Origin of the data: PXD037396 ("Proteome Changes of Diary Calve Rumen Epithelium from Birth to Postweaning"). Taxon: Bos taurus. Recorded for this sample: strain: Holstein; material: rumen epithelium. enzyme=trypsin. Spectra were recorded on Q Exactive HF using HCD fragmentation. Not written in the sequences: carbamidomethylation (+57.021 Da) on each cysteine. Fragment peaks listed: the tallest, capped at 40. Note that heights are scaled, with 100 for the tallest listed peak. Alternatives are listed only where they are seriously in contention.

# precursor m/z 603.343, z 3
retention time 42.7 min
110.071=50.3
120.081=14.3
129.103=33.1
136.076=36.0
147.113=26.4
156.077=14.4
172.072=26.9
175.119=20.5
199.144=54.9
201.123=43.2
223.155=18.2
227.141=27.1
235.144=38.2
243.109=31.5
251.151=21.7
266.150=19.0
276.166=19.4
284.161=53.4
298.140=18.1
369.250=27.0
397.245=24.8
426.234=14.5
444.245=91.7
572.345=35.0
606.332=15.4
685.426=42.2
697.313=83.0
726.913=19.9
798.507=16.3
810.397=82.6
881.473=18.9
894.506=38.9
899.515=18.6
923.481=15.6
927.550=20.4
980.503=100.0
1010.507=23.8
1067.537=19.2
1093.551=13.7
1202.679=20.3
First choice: NGAIHIFQEIIKPAEK - very strong
Matched intensity: 40% | Backbone bonds with an ion: 10 of 15 | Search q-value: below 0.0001 | Observed mass: 1807.007 Da | Order not shown by the fragments: N1-G2, H5-I6, F7-Q8, P13-E15
Fragment ions:
Imm-H 110.071
Imm-F 120.081
y(1)-H2O 129.103
y(1) 147.113
b(2) 172.072
b(3) 243.109
int(PAE) 298.140
y(4)-H2O 426.234
y(4) 444.245
y(5) 572.345
b(6) 606.332
y(6) 685.426
y(12)++ 726.913
y(7) 798.507
b(8) 881.473
y(8) 927.550
b(9) 1010.507
y(10) 1202.679